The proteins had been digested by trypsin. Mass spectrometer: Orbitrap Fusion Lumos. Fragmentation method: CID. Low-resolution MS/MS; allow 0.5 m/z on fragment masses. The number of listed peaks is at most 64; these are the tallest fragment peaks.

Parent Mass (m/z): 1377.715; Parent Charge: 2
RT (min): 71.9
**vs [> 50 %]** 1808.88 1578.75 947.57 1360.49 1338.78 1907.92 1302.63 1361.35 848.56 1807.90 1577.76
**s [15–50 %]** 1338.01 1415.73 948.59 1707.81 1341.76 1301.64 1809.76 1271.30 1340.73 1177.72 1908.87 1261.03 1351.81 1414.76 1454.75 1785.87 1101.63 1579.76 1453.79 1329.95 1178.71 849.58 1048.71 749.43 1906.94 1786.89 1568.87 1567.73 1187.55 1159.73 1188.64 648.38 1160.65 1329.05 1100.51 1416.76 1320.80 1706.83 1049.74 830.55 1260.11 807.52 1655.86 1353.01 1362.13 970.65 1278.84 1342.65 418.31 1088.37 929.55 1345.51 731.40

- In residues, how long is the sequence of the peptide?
  23 residues.

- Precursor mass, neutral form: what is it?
  Neutral mass = 2 × (m/z − 1.00728) = 2753.415 Da.

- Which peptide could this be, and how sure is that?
  (tmtpro)-LTETVVTEYLNSGNANEAVNGVR (99%)

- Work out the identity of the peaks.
  b1+ = 418.31, b3+ = 648.38, b4-H2O+ = 731.40, b4+ = 749.43, b5-H2O+ = 830.55, b5+ = 848.56, b5+ 13C = 849.58, y9+ or b6-H2O+ = 929.55, b6+ = 947.57, b6+ 13C = 948.59, b7+ = 1048.71, b7+ 13C = 1049.74, y11+ = 1100.51, b8-H2O+ = 1159.73, b8+ = 1177.72, b8+ 13C = 1178.71, y12+ = 1187.55, y13+ = 1301.64, b9+ = 1340.73, y14+ = 1414.76, b10+ = 1453.79, b10+ 13C = 1454.75, y15+ = 1577.76, y16+ = 1706.83, y17+ = 1807.90, y18+ = 1906.94

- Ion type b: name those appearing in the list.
  b1, b3, b4, b5, b6, b7, b8, b9 and b10.

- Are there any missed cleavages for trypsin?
  There are none.

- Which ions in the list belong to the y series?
  y11, y12, y13, y14, y15, y16, y17 and y18.